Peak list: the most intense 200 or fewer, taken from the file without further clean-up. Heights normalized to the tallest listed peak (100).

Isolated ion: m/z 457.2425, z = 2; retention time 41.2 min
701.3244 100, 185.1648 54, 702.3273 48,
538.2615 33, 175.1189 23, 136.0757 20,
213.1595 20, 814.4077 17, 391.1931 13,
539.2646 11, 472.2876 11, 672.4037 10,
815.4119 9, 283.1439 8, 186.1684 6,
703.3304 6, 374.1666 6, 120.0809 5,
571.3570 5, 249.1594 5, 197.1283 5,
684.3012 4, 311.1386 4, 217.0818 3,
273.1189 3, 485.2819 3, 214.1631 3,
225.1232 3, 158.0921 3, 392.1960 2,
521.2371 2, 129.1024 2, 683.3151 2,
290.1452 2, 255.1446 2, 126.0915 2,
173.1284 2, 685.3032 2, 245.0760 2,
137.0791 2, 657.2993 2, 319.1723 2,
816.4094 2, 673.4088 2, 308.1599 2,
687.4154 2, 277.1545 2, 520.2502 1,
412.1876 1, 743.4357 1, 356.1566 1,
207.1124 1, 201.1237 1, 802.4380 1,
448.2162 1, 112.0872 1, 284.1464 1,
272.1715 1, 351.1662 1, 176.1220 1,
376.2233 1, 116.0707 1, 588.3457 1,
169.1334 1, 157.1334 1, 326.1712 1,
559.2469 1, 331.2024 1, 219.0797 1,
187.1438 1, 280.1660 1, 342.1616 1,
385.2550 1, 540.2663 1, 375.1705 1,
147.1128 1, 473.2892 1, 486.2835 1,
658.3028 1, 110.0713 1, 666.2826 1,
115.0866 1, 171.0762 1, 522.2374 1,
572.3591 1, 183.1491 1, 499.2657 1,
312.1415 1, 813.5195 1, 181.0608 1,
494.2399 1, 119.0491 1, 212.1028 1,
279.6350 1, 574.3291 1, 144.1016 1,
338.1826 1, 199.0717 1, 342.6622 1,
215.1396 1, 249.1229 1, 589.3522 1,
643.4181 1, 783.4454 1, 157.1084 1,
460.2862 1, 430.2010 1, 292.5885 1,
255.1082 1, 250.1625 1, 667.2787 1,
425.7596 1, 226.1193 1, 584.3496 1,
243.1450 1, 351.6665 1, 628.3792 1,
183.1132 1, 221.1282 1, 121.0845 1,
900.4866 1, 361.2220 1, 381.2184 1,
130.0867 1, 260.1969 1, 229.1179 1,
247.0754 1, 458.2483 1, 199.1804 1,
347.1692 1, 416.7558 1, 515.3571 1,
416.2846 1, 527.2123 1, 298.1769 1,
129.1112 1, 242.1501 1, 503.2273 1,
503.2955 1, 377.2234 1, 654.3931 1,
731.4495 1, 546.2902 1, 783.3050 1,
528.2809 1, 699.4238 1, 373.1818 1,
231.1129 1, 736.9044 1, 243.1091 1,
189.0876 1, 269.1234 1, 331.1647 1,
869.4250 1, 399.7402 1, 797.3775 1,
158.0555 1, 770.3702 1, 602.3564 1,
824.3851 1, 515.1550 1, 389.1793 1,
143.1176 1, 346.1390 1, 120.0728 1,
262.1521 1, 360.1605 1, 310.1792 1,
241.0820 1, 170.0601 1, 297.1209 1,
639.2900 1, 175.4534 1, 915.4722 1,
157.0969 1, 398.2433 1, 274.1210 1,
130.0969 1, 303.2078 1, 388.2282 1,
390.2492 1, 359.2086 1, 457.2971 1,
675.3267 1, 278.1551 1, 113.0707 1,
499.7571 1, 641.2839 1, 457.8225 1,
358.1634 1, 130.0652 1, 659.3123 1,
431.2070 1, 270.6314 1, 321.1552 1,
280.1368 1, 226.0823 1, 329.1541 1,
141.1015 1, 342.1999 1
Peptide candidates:
1. VLYFTDR [99%]
Formula: C43H64N10O12
Theoretical neutral mass: 912.4705 Da
Intensity explained: 79%
Bonds covered: 6 of 6
Species: Homo sapiens
Neutral mass: 912.470 Da
Identified fragments:
701.3244  y5
185.1648  a2
702.3273  y5 13C
538.2615  y4
175.1189  y1
136.0757  Imm-Y
213.1595  b2
814.4077  y6
391.1931  y3
539.2646  y4 13C
815.4119  y6 13C
283.1439  int(YF-CO)
186.1684  a2 13C
703.3304  y5 13C2
374.1666  y3-NH3
120.0809  Imm-F
249.1594  int(LY-CO)
684.3012  y5-NH3
311.1386  int(YF)
217.0818  int(TD)
273.1189  y2-NH3
214.1631  b2 13C
158.0921  y1-NH3
392.1960  y3 13C
521.2371  y4-NH3
683.3151  y5-H2O
290.1452  y2
685.3032  y5-NH3 13C
137.0791  Imm-Y 13C
816.4094  y6 13C2
277.1545  int(LY)
520.2502  y4-H2O
412.1876  int(YFT)
112.0872  Imm-R-NH3
284.1464  int(YF-CO) 13C
351.1662  y5 2+
176.1220  y1 13C
376.2233  b3
342.1616  y5-H2O 2+
540.2663  y4 13C2
375.1705  y3-NH3 13C
522.2374  y4-NH3 13C
312.1415  int(YF) 13C
199.0717  int(TD-H2O)
342.6622  y5-H2O 2+ 13C
249.1229  int(FT)
157.1084  y1-H2O
250.1625  int(LY-CO) 13C
351.6665  y5 2+ 13C
221.1282  int(FT-CO)
121.0845  Imm-F 13C
527.2123  int(YFTD)
377.2234  b3 13C
373.1818  y3-H2O
231.1129  int(FT-H2O)
189.0876  int(TD-CO)
797.3775  y6-NH3
274.1210  y2-NH3 13C
278.1551  int(LY) 13C

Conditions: Sampled organism(s): Homo sapiens. The digest was prepared with trypsin. Note that fragmentation was by HCD.